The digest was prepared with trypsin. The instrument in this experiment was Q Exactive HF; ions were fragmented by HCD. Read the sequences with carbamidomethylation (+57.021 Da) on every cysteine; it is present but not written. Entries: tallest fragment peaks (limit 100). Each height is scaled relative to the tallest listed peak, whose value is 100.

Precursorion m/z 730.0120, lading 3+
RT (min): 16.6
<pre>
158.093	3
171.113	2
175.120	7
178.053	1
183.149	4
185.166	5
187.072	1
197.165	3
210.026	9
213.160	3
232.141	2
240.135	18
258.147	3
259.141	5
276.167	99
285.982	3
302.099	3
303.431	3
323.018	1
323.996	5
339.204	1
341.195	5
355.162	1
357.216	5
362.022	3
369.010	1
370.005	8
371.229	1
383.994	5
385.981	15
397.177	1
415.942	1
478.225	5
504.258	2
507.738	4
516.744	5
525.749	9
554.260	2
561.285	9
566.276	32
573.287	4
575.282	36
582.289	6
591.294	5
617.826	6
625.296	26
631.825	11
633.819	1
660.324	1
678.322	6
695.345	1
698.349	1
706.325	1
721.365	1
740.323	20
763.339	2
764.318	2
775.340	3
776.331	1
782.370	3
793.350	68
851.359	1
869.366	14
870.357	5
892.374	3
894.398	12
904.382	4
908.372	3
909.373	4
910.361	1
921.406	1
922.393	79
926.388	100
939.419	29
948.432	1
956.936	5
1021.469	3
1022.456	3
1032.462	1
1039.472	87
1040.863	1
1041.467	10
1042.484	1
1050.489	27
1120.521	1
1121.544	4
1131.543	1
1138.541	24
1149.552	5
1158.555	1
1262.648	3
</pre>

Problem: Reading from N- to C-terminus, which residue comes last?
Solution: That is arginine (R).

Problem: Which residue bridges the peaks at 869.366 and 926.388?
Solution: The spacing of 57.022 matches glycine (G), whose residue mass is 57.021.

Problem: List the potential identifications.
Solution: SPRYSSDEKVLGEDFSDTR (prob. 0.99)

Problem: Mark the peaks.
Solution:
926.388,y8
276.167,y2
1039.472,y9
922.393,b8
793.350,b7
575.282,b10²⁺
566.276,b10-H2O²⁺
1050.489,b9
625.296,y5
1138.541,y10
740.323,y6
240.135,int EK-H2O
869.366,y7
894.398,a8
631.825,b11²⁺
525.749,b9²⁺
175.120,y1
678.322,b6
1149.552,b10
185.166,int VL-CO
516.744,b9-H2O²⁺
341.195,b3
956.936,b17²⁺
591.294,b5
478.225,y4
259.141,y2-NH3
357.216,int EKV
904.382,b8-H2O
258.147,int EK
908.372,y8-H2O
302.099,int GED
782.370,b14²⁺
158.093,y1-NH3
213.160,int VL
775.340,b7-H2O
1262.648,b11
1021.469,y9-H2O
504.258,b4
171.113,int LG
397.177,b7²⁺
1120.521,y10-H2O
1131.543,b10-H2O
339.204,int EKV-H2O
187.072,int GE
633.819,y11²⁺
698.349,y12²⁺
1042.484,y18-NH3²⁺
851.359,y7-H2O

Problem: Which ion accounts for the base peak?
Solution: The ion observed at m/z 926.388 is y8. It represents the last 8 residues (GEDFSDTR), charge 1+.